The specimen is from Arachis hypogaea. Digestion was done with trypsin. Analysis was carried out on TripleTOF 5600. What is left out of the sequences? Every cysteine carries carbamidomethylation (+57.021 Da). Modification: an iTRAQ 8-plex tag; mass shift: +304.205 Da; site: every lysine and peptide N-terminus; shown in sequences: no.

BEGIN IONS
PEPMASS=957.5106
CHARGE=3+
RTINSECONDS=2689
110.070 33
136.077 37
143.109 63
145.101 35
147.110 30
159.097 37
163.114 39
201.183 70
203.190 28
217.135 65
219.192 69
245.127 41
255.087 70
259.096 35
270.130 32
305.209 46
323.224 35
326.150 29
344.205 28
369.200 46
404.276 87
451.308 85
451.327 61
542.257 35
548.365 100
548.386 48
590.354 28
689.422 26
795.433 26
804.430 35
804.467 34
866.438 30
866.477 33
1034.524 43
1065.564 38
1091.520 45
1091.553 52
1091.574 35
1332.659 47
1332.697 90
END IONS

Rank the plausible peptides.
  VGEVDETGLQPFVESLASCPK (near certain, 99%)

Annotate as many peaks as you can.
548.365 = y2; 1332.697 = b10; 404.276 = b1; 451.327 = y1; 1091.553 = b8; 1034.524 = b7; 804.430 = b5; 866.477 = y5; 590.354 = b3; 689.422 = b4; 795.433 = y4